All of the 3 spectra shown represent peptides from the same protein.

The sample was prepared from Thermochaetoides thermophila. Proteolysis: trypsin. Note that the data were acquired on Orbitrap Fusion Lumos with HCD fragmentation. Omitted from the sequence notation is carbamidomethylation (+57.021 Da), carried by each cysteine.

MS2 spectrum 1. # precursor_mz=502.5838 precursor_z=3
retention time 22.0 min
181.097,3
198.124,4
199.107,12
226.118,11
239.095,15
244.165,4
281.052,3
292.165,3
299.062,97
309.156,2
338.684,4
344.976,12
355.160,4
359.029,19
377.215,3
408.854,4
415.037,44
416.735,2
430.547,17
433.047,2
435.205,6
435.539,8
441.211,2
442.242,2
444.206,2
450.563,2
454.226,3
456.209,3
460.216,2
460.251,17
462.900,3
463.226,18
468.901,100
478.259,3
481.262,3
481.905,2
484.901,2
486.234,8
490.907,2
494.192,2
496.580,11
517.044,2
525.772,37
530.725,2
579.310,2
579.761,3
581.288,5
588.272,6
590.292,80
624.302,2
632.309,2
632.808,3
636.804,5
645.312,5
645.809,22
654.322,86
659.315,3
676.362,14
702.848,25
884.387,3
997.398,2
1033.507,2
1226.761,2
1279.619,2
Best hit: TPQEMSRPTTTTR
ID confidence: 99%
Explained peaks:
468.901  y12+++
654.322  y11++
590.292  y10++
525.772  y9++
702.848  y12++
645.809  y11-NH3++
460.251  y8++
676.362  y6
199.107  b2
496.580  parent-H2O+++
226.118  internal PQ
645.312  y11-H2O++
581.288  y10-H2O++
198.124  internal PQ-CO
338.684  y6++
355.160  internal PQE
181.097  b2-H2O
478.259  y4
456.209  b4
377.215  y3
309.156  b3-H2O
416.735  y7++
442.242  internal SRPT
579.310  y5
1033.507  y9-NH3

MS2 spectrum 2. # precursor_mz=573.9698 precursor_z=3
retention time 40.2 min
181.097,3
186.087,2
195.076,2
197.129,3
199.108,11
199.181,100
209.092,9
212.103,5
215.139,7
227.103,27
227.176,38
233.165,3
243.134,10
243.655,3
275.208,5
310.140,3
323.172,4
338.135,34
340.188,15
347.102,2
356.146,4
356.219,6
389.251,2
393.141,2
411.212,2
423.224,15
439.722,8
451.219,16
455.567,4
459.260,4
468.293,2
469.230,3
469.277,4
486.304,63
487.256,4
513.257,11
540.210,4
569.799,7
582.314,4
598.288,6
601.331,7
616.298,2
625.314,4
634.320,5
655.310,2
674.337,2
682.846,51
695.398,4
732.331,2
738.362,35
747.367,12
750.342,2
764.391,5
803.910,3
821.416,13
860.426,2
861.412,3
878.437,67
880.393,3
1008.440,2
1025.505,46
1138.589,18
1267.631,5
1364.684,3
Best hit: LIEPELFGGYDPNKK
ID confidence: 99%
Explained peaks:
199.181  a2
878.437  y8
486.304  y4
682.846  y12++
1025.505  y9
227.176  b2
738.362  y13-H2O++
338.135  internal EPE-H2O
227.103  internal EP
1138.589  y10
340.188  internal IEP
821.416  y7
747.367  y13++
513.257  y9++
199.108  internal EP-CO
243.134  internal IE
209.092  internal EP-H2O
439.722  y8++
601.331  y5
215.139  internal IE-CO
569.799  y10++
356.219  b3
1267.631  y11
275.208  y2
634.320  y11++
212.103  internal PN
764.391  y6
469.277  y4-NH3
455.567  y12+++
487.256  internal PELF
356.146  internal EPE
582.314  b5
695.398  b6
625.314  y11-H2O++
1364.684  y12
469.230  internal IEPE
861.412  y8-NH3
803.910  y14++
243.655  y4++
393.141  internal GGYD
468.293  y4-H2O
860.426  y8-H2O
389.251  y3
411.212  y7++
674.337  y12-NH3++

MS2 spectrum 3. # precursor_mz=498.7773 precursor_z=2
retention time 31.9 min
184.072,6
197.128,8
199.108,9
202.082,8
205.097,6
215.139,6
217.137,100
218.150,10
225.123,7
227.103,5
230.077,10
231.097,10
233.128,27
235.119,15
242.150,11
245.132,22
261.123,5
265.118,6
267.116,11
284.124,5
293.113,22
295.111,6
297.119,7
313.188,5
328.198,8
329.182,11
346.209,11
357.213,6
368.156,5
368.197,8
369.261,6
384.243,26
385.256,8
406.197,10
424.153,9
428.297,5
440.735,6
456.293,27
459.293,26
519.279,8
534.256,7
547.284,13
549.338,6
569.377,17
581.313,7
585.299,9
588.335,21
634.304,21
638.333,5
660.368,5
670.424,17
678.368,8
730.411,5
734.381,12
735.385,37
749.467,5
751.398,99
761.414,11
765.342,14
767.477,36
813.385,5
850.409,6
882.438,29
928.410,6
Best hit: NDPTIAPLR
ID confidence: 99%
Explained peaks:
767.477  y7
456.293  y4
384.243  y7++
670.424  y6
569.377  y5
230.077  b2
202.082  a2
385.256  y3
749.467  y7-H2O

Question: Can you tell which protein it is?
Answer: Fatty acid synthase subunit alpha (CTHT_0037740, G0S866, Chaetomium thermophilum).